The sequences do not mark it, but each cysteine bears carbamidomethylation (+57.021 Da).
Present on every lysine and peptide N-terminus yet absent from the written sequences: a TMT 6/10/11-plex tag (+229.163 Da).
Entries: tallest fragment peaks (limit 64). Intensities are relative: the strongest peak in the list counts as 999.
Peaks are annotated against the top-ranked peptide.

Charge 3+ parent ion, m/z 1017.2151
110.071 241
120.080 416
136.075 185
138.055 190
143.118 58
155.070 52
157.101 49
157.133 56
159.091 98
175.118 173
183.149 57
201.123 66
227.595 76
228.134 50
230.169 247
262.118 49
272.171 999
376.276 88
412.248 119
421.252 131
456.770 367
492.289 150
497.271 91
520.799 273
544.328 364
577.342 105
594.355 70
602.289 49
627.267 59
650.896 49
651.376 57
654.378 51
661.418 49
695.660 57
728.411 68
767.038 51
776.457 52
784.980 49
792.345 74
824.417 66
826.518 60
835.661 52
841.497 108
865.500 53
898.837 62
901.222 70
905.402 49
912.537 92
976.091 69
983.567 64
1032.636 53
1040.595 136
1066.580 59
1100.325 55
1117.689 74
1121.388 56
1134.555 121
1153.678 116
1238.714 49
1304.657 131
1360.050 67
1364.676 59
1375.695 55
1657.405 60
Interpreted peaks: y1 +R (175.118) | y2 +P (272.171) | y5 +SQD (602.289) | y10 (1134.555) | y12 +GL (1304.657) | y13 +A (1375.695) | b4 (544.328) | b6 +PS (728.411) | b7 +L (841.497) | b8 +A (912.537) | b9 +A (983.567) | b10 +G (1040.595) | b11 +L (1153.678) | internal-SL (201.123) | internal-GGL (228.134) | internal-FGG (262.118) | internal-PSLAAG (497.271) | imm F (120.080) | imm Y (136.075) | cleaved tag (230.169)
Proposed peptide: AGSVPSLAAGLFFGGLAGLGAYQLSQDPR - fairly high
PTMs: only the fixed ones
Molecular formula: C136[13C]4H218N35[15N]O40
Precursor mass error: -0.0 ppm
Matched intensity: 49%
Organism: Mus musculus
Order taken from the database: A1-V4, P5-S6, F12-L16, G18-L19, G20-L24, S25-D27

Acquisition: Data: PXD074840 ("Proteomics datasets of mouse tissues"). Organism of origin: Mus musculus. Sample details: strain: C57BL/6N; sex: male and female mixed in TMT set. Proteolytic enzyme: trypsin. How were the spectra acquired? On Orbitrap Exploris 240, using HCD.